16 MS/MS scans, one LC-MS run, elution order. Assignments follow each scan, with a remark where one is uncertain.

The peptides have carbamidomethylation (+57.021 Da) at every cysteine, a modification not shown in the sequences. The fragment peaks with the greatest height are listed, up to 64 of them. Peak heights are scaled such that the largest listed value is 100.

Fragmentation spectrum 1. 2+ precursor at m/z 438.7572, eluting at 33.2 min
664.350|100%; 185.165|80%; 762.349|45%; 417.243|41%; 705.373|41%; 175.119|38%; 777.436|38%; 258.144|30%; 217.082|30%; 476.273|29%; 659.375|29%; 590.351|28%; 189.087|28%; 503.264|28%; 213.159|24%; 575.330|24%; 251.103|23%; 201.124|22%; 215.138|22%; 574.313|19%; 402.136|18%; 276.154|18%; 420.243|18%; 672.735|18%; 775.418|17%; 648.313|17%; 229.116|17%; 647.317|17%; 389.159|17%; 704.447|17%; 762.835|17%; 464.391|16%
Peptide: VLSTLSEK
Confidence in the match: 95%
Not ruled out: none
Calculated monoisotopic mass: 875.4964 Da
Neutral mass: 875.500 Da
Peak labels:
185.165 → a2
213.159 → b2
258.144 → y2-H2O
276.154 → y2
476.273 → y4
647.317 → y6-NH3
664.350 → y6
777.436 → y7

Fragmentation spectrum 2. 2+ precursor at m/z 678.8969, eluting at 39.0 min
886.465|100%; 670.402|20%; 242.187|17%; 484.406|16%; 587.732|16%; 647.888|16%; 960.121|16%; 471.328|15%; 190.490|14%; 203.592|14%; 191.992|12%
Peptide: KTLKPSEELVGR
Confidence in the match: 60%
Not ruled out: something else (40%)
Neutral mass: 1355.779 Da
Peak labels:
242.187 → internal LK
471.328 → b4
886.465 → y8

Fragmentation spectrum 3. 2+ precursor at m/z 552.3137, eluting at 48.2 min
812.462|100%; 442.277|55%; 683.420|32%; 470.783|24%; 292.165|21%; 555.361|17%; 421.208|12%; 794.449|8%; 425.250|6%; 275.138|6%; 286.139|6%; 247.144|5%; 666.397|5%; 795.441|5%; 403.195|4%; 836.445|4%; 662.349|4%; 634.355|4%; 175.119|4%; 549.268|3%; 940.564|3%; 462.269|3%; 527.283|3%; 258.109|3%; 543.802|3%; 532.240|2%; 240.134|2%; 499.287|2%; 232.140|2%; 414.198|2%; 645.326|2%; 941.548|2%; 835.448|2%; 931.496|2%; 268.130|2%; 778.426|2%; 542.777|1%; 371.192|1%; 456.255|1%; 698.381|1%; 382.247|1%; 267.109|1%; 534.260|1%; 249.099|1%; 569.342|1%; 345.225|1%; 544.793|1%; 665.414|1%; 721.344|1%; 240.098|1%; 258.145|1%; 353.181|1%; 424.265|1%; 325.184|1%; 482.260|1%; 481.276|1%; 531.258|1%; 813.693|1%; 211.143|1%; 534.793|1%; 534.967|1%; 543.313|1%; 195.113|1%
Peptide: YKEQIPLGR
Confidence in the match: 99%
Not ruled out: none
Calculated monoisotopic mass: 1102.6135 Da
Neutral mass: 1102.613 Da
Peak labels:
175.119 → y1
211.143 → internal IP
232.140 → y2
240.098 → internal EQ-H2O
240.134 → internal KE-H2O
258.109 → internal EQ
258.145 → internal KE
275.138 → b4^2+
292.165 → b2
345.225 → y3
353.181 → internal EQI-H2O
371.192 → internal EQI
403.195 → b3-H2O
421.208 → b3
424.265 → y4-H2O
425.250 → y4-NH3
442.277 → y4
456.255 → b8-H2O^2+
462.269 → y8-NH3^2+
470.783 → y8^2+
499.287 → internal KEQI
531.258 → b4-H2O
532.240 → b4-NH3
543.313 → prec-H2O^2+
543.802 → prec-NH3^2+
549.268 → b4
555.361 → y5
634.355 → a5
645.326 → b5-NH3
662.349 → b5
666.397 → y6-NH3
683.420 → y6
794.449 → y7-H2O
795.441 → y7-NH3
812.462 → y7
940.564 → y8

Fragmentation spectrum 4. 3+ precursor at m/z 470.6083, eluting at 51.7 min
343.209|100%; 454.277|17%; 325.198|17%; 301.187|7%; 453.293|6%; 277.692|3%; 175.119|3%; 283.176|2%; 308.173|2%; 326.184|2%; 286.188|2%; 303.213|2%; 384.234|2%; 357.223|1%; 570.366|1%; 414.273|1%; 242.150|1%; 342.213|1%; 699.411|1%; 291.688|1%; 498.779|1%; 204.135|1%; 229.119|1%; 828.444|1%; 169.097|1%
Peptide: RKSPLEEGVLPGK
Confidence in the match: 90%
Not ruled out: none
Calculated monoisotopic mass: 1408.8038 Da
Neutral mass: 1408.803 Da
Peak labels:
204.135 → y2
283.176 → b5-NH3^2+
291.688 → b5^2+
301.187 → y3
414.273 → y4
498.779 → b9^2+
570.366 → y6
699.411 → y7
828.444 → y8

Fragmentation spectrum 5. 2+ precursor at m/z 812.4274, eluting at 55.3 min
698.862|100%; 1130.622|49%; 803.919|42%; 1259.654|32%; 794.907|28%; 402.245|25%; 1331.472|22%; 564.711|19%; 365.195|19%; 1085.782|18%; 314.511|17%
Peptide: NIHEGDKTLVDLNR
Confidence in the match: 90%
Not ruled out: none
Calculated monoisotopic mass: 1622.8376 Da
Neutral mass: 1622.840 Da
Peak labels:
365.195 → b3
402.245 → y3
698.862 → y12^2+
803.919 → prec-NH3^2+
1130.622 → y10
1259.654 → y11

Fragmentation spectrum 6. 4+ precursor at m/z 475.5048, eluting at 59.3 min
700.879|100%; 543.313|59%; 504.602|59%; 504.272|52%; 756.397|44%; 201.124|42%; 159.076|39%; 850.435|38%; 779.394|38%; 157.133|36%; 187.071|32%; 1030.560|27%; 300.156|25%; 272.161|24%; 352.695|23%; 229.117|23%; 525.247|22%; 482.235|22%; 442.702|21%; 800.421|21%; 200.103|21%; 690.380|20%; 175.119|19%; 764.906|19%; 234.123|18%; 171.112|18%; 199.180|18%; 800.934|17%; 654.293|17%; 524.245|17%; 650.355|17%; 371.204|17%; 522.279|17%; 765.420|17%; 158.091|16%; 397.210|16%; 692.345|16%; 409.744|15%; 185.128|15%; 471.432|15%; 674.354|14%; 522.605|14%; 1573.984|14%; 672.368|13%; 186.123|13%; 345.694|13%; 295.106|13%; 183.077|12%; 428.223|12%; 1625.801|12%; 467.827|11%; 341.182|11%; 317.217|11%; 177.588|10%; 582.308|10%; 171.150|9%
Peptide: ADLAQGGGKAPDKFPEAVK
Confidence in the match: 99%
Not ruled out: none
Calculated monoisotopic mass: 1897.9898 Da
Neutral mass: 1897.990 Da
Peak labels:
159.076 → a2
187.071 → b2
272.161 → y5^2+
300.156 → b3
317.217 → y3
341.182 → internal PDK
345.694 → y6^2+
397.210 → internal PEAV
409.744 → y7^2+
543.313 → y5
672.368 → y13^2+
690.380 → y6
700.879 → y14^2+
756.397 → y15-NH3^2+
764.906 → y15^2+
800.421 → y16^2+
1030.560 → y9

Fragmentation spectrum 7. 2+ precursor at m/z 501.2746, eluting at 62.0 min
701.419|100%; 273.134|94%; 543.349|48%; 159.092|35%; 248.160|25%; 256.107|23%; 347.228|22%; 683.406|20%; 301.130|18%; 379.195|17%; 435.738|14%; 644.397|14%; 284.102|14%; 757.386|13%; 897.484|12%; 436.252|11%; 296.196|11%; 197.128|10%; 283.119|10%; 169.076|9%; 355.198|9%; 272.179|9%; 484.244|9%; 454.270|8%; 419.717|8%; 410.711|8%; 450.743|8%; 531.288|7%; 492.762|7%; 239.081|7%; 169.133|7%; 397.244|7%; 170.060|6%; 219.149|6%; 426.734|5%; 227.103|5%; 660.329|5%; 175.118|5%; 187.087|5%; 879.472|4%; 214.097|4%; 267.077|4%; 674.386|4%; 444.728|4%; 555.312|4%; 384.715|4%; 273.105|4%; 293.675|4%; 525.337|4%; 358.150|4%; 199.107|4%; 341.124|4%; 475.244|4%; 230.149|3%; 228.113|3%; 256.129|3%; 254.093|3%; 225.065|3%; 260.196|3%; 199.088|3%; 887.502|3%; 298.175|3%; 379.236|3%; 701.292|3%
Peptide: NWGTPVVTK
Confidence in the match: 99%
Not ruled out: none
Calculated monoisotopic mass: 1000.5342 Da
Neutral mass: 1000.535 Da
Peak labels:
159.092 → imm(W)
169.133 → internal PV-CO
197.128 → internal PV
199.107 → internal TP
230.149 → y2-H2O
248.160 → y2
256.129 → internal GTP
272.179 → y5^2+
273.134 → a2
283.119 → b2-H2O
284.102 → b2-NH3
296.196 → internal PVV
298.175 → internal TPV
301.130 → b2
341.124 → b3-NH3
347.228 → y3
355.198 → internal GTPV
358.150 → b3
397.244 → internal TPVV
435.738 → y8-NH3^2+
492.762 → prec-NH3^2+
525.337 → y5-H2O
543.349 → y5
644.397 → y6
683.406 → y7-H2O
701.419 → y7
887.502 → y8

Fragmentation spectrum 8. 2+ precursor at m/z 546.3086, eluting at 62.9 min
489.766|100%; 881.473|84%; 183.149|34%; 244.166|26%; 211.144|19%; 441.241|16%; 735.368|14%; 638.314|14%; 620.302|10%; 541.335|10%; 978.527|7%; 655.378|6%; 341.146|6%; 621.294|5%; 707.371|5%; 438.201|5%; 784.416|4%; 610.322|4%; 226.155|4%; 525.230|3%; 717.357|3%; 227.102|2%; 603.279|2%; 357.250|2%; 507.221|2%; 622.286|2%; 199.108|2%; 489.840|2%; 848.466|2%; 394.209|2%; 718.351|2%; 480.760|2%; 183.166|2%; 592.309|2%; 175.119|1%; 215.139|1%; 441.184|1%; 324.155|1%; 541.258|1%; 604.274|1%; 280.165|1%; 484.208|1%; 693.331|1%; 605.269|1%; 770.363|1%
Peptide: LPPENPSLPK
Confidence in the match: 99%
Not ruled out: none
Calculated monoisotopic mass: 1090.6023 Da
Neutral mass: 1090.603 Da
Peak labels:
183.149 → a2
199.108 → internal PE-CO
211.144 → b2
226.155 → y2-H2O
227.102 → internal PE
244.166 → y2
324.155 → internal PPE
341.146 → internal PEN
357.250 → y3
438.201 → internal PPEN
441.241 → y8^2+
480.760 → y9-H2O^2+
489.766 → y9^2+
525.230 → internal PENPS
541.335 → y5
622.286 → internal PPENPS
638.314 → internal PENPSL
655.378 → y6
707.371 → a7
717.357 → b7-H2O
735.368 → b7
784.416 → y7
881.473 → y8
978.527 → y9

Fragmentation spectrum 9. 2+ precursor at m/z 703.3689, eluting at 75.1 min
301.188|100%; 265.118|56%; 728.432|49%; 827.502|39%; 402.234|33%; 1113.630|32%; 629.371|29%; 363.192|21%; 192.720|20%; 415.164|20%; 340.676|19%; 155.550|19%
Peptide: EYGTQVVAGVTPGK
Confidence in the match: 90%
Not ruled out: none
Calculated monoisotopic mass: 1404.7249 Da
Neutral mass: 1404.723 Da
Peak labels:
265.118 → a2
301.188 → y3
402.234 → y4
728.432 → y8
827.502 → y9
1113.630 → y12

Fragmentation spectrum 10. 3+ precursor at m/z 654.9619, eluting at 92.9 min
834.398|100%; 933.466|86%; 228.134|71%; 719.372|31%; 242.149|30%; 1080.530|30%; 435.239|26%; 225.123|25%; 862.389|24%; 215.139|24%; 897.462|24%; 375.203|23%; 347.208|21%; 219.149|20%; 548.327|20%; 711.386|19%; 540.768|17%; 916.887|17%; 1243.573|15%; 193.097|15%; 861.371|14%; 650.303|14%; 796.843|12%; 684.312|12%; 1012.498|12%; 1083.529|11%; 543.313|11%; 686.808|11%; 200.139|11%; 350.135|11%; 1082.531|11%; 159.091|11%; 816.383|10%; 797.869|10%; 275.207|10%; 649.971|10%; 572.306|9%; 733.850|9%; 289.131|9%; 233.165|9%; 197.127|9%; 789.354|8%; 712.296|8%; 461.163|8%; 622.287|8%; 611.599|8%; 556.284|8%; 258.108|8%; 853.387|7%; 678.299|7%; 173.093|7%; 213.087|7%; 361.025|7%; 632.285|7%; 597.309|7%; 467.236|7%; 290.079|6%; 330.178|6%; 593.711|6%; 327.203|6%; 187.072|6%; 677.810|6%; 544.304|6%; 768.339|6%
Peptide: LQEGYECADWYICKK
Confidence in the match: 99%
Not ruled out: none
Calculated monoisotopic mass: 1961.8652 Da
Neutral mass: 1961.864 Da
Peak labels:
159.091 → imm(W)
225.123 → b2-NH3
242.149 → b2
275.207 → y2
350.135 → internal EGY
435.239 → y3
548.327 → y4
622.287 → y9^2+
677.810 → y10-H2O^2+
678.299 → y10-NH3^2+
686.808 → y10^2+
711.386 → y5
768.339 → y11^2+
796.843 → y12^2+
861.371 → y13^2+
897.462 → y6
916.887 → y14-NH3^2+
1012.498 → y7
1083.529 → y8
1243.573 → y9

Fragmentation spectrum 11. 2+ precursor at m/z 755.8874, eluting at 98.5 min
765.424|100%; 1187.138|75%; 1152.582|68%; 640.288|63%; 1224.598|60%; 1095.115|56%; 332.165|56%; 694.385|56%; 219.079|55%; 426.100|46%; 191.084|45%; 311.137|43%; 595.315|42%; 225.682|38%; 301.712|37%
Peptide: STVACNLAVGYSLR
Confidence in the match: 90%
Not ruled out: none
Calculated monoisotopic mass: 1509.7610 Da
Neutral mass: 1509.760 Da
Peak labels:
595.315 → y5
694.385 → y6
765.424 → y7
1152.582 → y10

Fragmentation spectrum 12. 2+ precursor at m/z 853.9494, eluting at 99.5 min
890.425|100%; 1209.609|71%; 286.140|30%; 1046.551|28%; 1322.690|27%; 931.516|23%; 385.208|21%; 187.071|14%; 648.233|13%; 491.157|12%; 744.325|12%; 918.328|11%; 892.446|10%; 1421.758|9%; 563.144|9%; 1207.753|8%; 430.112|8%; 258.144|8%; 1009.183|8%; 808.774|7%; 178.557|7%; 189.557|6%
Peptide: EGVVIYDGEIESLKR
Confidence in the match: 90%
Not ruled out: none
Calculated monoisotopic mass: 1705.8887 Da
Neutral mass: 1705.884 Da
Peak labels:
187.071 → b2
258.144 → a3
286.140 → b3
385.208 → b4
931.516 → y8
1046.551 → y9
1209.609 → y10
1322.690 → y11
1421.758 → y12

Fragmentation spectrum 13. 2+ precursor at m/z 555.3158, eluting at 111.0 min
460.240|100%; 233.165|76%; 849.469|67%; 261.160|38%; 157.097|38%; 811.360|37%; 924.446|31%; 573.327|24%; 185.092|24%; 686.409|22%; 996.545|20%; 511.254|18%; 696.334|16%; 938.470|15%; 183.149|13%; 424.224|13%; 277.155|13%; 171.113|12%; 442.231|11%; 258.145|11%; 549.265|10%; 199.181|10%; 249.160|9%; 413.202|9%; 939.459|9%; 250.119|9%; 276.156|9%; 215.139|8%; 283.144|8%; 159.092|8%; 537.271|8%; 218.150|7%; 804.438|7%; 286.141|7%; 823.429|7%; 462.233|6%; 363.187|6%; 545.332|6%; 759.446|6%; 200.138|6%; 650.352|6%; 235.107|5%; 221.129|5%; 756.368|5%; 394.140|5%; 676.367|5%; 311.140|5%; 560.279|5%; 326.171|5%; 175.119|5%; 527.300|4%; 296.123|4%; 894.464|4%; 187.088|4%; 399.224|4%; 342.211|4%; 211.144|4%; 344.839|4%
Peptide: IFYLLPSEK
Confidence in the match: 99%
Not ruled out: none
Calculated monoisotopic mass: 1108.6168 Da
Neutral mass: 1108.617 Da
Peak labels:
183.149 → internal LP-CO
211.144 → internal LP
233.165 → a2
249.160 → internal YL-CO
258.145 → y2-H2O
261.160 → b2
276.156 → y2
277.155 → internal YL
283.144 → internal FY-CO
311.140 → internal FY
363.187 → y3
424.224 → b3
442.231 → y4-H2O
460.240 → y4
573.327 → y5
686.409 → y6
849.469 → y7
996.545 → y8
Further peaks fit a co-eluting peptide: SPLDFSWEK, charge 2, m/z 554.77; its peaks: b2 185.092, b4 413.202, y3 462.233, y4 549.265, y5 696.334, y6 811.360, y7 924.446

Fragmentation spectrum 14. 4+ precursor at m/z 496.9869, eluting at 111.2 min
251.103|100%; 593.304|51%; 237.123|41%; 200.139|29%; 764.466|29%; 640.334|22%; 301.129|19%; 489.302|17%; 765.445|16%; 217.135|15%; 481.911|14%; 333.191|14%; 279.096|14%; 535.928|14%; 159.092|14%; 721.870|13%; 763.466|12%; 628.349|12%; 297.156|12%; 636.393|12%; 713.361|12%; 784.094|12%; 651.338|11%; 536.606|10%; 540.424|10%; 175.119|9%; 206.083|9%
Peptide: DYTYYHVEIAHPYWK
Confidence in the match: 90%
Not ruled out: none
Calculated monoisotopic mass: 1983.9155 Da
Neutral mass: 1983.918 Da
Peak labels:
159.092 → imm(W)
251.103 → a2
279.096 → b2
297.156 → y4^2+
301.129 → internal YH
333.191 → y2
535.928 → y12^3+
593.304 → y4
640.334 → y10^2+
721.870 → y11^2+

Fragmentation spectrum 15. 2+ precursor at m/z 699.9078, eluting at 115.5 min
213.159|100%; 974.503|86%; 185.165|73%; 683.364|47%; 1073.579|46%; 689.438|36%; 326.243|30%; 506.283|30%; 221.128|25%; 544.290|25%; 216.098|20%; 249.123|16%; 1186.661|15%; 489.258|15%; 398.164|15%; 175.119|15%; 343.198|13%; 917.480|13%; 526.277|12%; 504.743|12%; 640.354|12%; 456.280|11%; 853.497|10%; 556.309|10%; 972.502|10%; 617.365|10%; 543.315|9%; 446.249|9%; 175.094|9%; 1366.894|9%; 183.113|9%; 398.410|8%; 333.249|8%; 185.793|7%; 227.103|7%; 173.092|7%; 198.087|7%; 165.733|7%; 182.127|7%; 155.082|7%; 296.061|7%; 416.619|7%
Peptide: IVIVGGGWAGVTAAK
Confidence in the match: 90%
Not ruled out: none
Calculated monoisotopic mass: 1397.8031 Da
Neutral mass: 1397.801 Da
Peak labels:
155.082 → internal TA-H2O
173.092 → internal TA
185.165 → a2
213.159 → b2
326.243 → b3
343.198 → internal VTAA
617.365 → y7
853.497 → b9
917.480 → y10
974.503 → y11
1073.579 → y12
1186.661 → y13

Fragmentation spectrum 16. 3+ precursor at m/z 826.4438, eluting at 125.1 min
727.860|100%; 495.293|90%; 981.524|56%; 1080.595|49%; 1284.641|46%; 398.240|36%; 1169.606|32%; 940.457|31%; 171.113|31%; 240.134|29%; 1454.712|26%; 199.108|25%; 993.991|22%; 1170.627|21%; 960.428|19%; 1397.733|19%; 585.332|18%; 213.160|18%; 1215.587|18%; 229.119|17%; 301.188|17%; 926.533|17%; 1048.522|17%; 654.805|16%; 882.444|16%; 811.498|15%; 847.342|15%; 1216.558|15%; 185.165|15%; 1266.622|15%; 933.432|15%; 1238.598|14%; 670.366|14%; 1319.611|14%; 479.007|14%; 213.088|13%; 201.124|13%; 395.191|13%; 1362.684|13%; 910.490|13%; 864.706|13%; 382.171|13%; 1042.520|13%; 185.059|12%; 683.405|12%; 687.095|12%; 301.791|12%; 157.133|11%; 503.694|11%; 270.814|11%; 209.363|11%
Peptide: AVIEKEPDVVIDDGADLISTLHK
Confidence in the match: 90%
Not ruled out: none
Calculated monoisotopic mass: 2476.3061 Da
Neutral mass: 2476.310 Da
Peak labels:
171.113 → b2
585.332 → y5
670.366 → b6
811.498 → y7
882.444 → b8
926.533 → y8
981.524 → b9
1080.595 → b10
1169.606 → y11
1266.622 → y12-H2O
1284.641 → y12
1397.733 → y13

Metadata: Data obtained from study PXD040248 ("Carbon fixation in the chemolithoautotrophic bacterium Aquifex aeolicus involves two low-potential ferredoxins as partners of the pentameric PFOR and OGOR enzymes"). Sample origin: Aquifex aeolicus. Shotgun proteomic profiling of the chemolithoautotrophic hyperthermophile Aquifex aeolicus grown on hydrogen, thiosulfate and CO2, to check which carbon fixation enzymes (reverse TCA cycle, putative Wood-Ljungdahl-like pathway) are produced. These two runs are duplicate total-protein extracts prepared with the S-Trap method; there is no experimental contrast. The sample: strain: VF5; material: cells; medium: SME mineral medium with H2/CO2 and thiosulfate; time: late exponential phase; extract: soluble fraction. Proteolytic enzyme: trypsin. For these measurements the instrument was Q Exactive and fragmentation was done by HCD.